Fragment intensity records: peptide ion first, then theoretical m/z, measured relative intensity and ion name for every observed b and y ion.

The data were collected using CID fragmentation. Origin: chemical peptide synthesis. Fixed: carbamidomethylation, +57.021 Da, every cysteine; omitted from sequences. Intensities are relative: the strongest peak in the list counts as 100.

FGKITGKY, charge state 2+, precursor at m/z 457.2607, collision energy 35
-----
182.081:51 "y1",
205.097:6 "b2",
310.176:7 "y2",
333.192:17 "b3",
355.216:28 "y6++",
367.198:100 "y3",
383.727:16 "y7++",
446.276:35 "b4",
468.245:27 "y4",
547.324:18 "b5",
581.329:42 "y5",
604.345:25 "b6",
709.424:8 "y6",
732.440:49 "b7",
766.446:11 "y7"
-----

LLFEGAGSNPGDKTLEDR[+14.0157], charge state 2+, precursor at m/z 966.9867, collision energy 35
-----
304.162:8 "y2",
374.244:1 "b3",
433.204:4 "y3",
503.286:3 "b4",
522.770:3 "y9++",
546.288:8 "y4",
560.308:2 "b5",
623.307:3 "y11++",
631.345:5 "b6",
643.822:3 "b13++",
647.336:13 "y5",
651.818:5 "y12++",
687.336:13 "y13++",
688.366:5 "b7",
694.346:2 "b14++",
715.847:43 "y14++",
750.888:2 "b15++",
775.398:64 "b8",
780.368:17 "y15++",
815.410:1 "b16++",
853.903:63 "y16++",
872.923:3 "b17++",
889.441:15 "b9",
890.458:9 "y7",
910.445:11 "y17++",
947.479:11 "y8",
986.494:2 "b10",
1043.516:3 "b11",
1044.532:100 "y9",
1158.575:40 "y10",
1245.607:14 "y11",
1286.638:7 "b13",
1302.628:40 "y12",
1373.666:10 "y13",
1387.685:3 "b14",
1430.687:16 "y14",
1500.769:2 "b15",
1559.730:3 "y15",
1629.812:11 "b16",
1706.798:1 "y16",
1744.839:30 "b17"
-----

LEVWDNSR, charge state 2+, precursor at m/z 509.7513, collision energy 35
-----
175.119:7 "y1",
243.134:27 "b2",
262.151:10 "y2",
342.202:10 "b3",
376.194:7 "y3",
388.688:33 "y6++",
453.209:7 "y7++",
491.221:100 "y4",
528.282:7 "b4",
643.309:7 "b5",
677.300:33 "y5",
776.369:47 "y6"
-----

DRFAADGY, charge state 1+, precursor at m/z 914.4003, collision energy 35
-----
561.278:17 "b5",
676.305:100 "b6",
733.326:2 "b7",
799.373:52 "y7"
-----

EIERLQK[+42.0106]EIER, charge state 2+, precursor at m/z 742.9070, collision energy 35
-----
243.134:2 "b2",
304.162:11 "y2",
321.184:1 "b5++",
358.701:4 "y5++",
372.177:3 "b3",
385.214:8 "b6++",
417.246:28 "y3",
422.730:4 "y6++",
470.267:10 "b7++",
479.272:2 "y7++",
528.278:22 "b4",
534.788:5 "b8++",
546.288:18 "y4",
557.322:67 "y8++",
591.330:11 "b9++",
621.844:10 "y9++",
641.362:13 "b5",
655.851:13 "b10++",
678.386:100 "y10++",
716.394:35 "y5",
769.420:11 "b6",
844.452:21 "y6",
939.526:20 "b7",
957.536:39 "y7",
1068.568:52 "b8",
1181.652:20 "b9",
1310.695:47 "b10",
1355.764:2 "y10"
-----

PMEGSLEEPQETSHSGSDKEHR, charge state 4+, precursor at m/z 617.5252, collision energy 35
-----
229.101:2 "b2",
285.161:1 "y4++",
312.178:4 "y2",
358.143:3 "b3",
415.165:3 "b4",
441.220:2 "y3",
458.218:2 "y8++",
502.197:3 "b5",
526.747:7 "y9++",
532.245:100 "y14+++",
569.315:21 "y4",
570.263:8 "y10++",
575.259:7 "y15+++",
655.968:2 "y17+++",
676.293:5 "b19+++",
685.308:19 "y12++",
703.986:7 "y19+++",
719.308:5 "b20+++",
744.323:10 "b7",
747.000:5 "y20+++",
749.337:5 "y13++",
764.994:4 "b21+++",
776.833:3 "b14++",
790.680:6 "y21+++",
797.864:58 "y14++",
828.396:2 "y7",
862.385:9 "y15++",
873.366:16 "b8",
915.428:1 "y8",
926.906:5 "y16++"
-----